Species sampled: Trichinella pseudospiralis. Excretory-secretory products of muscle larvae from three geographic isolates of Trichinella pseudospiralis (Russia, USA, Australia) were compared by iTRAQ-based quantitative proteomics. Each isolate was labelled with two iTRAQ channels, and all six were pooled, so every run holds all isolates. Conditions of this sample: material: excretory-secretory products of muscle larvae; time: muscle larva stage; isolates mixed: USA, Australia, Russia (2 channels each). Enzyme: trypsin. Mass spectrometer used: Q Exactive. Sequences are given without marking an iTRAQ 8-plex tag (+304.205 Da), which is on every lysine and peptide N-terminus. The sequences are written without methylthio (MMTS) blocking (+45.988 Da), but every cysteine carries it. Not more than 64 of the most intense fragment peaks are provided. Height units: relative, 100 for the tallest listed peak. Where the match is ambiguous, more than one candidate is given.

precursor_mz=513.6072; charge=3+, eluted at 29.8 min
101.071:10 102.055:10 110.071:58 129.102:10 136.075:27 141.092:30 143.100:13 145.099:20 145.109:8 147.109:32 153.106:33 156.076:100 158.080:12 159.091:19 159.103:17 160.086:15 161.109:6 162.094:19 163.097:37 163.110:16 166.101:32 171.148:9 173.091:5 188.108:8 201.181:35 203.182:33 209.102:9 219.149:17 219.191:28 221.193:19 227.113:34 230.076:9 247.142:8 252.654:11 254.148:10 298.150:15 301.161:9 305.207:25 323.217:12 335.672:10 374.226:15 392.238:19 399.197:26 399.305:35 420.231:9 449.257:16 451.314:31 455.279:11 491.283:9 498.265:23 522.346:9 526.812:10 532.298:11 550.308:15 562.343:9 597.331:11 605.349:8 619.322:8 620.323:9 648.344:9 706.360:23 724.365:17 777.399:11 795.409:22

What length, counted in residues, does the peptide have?
The peptide has 13 residues.

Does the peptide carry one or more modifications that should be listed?
Negative.

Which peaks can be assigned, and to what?
110.071	immonium H
156.076	y1
209.102	y2-H2O
227.113	y2
298.150	y3
392.238	b1
399.197	y4
498.265	y5
532.298	b3-H2O
550.308	b3
597.331	y6
706.360	b5-H2O
724.365	b5
777.399	b6-H2O
795.409	b6

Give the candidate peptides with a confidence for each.
SGTSSAFVVTAAH (0.99)

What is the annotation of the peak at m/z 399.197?
At m/z 399.197 the ion is y4, which denotes the last 4 residues (TAAH), charge 1+.

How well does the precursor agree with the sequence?
By calculation the m/z is 513.6087, which means an error of -3.0 ppm.

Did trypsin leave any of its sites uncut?
There are none.

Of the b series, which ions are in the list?
b1, b3, b5 and b6.